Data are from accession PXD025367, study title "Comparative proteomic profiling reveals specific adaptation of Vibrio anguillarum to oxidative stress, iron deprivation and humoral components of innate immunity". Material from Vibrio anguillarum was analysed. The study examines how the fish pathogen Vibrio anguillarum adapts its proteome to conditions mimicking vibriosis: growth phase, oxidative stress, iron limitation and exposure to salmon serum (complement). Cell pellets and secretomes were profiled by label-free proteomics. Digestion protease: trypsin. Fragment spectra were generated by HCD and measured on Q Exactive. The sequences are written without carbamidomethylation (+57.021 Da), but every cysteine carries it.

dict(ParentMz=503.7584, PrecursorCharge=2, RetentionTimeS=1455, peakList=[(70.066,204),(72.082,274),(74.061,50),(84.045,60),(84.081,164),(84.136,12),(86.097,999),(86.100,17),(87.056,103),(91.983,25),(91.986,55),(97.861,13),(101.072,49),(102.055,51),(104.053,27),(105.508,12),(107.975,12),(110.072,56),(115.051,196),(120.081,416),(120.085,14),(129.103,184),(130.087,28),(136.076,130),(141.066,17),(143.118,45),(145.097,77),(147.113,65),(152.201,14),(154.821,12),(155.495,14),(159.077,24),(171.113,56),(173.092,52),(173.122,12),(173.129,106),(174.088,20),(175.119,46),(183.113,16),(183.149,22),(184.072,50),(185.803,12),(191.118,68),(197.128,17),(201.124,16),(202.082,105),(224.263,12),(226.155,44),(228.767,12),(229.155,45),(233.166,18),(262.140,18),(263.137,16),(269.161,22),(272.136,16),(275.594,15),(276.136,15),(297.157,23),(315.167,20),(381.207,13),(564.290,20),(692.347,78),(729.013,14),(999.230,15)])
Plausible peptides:
- (+43.01)-ASLGAFQNR [0.80]
- something unlisted [0.20]
Precursor neutral mass: 1005.502 Da
Peaks accounted for: 84.045 = imm(Q-NH3), 86.097 = imm(L/I), 87.056 = a1, 101.072 = imm(Q), 115.051 = b1, 120.081 = imm(F), 143.118 = int. LG-CO, 171.113 = int. LG, 173.129 = int. SL-CO, 174.088 = a2, 175.119 = y1, 183.113 = int. SL-H2O, 184.072 = b2-H2O, 201.124 = int. SL, 202.082 = b2, 272.136 = y2-NH3, 276.136 = int. FQ, 297.157 = b3-H2O, 315.167 = b3, 564.290 = y4, 692.347 = y6